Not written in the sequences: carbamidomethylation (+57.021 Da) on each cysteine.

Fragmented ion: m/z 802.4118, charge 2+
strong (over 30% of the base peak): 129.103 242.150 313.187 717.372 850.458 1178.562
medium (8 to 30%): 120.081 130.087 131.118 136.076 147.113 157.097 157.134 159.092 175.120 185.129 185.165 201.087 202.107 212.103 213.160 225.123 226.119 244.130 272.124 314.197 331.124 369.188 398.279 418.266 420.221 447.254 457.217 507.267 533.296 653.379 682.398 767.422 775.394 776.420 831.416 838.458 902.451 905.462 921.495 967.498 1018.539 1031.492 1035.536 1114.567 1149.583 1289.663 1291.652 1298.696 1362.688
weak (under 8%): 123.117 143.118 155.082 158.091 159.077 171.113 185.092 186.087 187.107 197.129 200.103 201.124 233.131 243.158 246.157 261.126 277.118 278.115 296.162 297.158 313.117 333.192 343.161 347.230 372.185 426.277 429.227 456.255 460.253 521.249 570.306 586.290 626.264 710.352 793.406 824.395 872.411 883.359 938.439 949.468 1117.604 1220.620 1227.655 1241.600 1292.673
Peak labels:
175.120 → y1 +R
246.157 → y2 +A
521.249 → y4 +M[Oxidation]Q
717.372 → y6 +PV
831.416 → y7 +N
902.451 → y8 +A
1031.492 → y9 +E
1178.562 → y10 +F
1291.652 → y11 +I
1362.688 → y12 +A
242.150 → b2 +LQ
313.187 → b3 +A
426.277 → b4 +I
158.091 → y1-NH3
838.458 → y8-CH4SO
1114.567 → y10-CH4SO
1227.655 → y11-CH4SO
225.123 → b2-NH3
296.162 → b3-NH3
967.498 → b9-NH3
398.279 → a4
793.406 → parent-H2O^2+
460.253 → internal QAIF
120.081 → immonium F
Top hit: LQAIFEANPVM[Oxidation]QAR - 0.90
PTMs: oxidation on M11
Formula: C70H114N20O21S
Calculated monoisotopic mass: 1602.8188 Da
Precursor mass error: -6.1 ppm
Backbone bonds with an ion: 10 of 13
Protein: PFtsY, plastid signal recognition particle receptor (PFtsY, D7FVJ7)
Neutral mass: 1602.809 Da
Order not fixed by the main ion series: L1-Q2, P9-V10, M11-Q12

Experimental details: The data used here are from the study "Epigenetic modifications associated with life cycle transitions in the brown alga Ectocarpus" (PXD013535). The sample comes from Ectocarpus siliculosus. The sample: strain: Ec32; material: histones from isolated nuclei; extract: acid-extracted histones, SDS-PAGE gel band, protease digest. Protease for the digest: trypsin. Instrument: Q Exactive HF-X, HCD.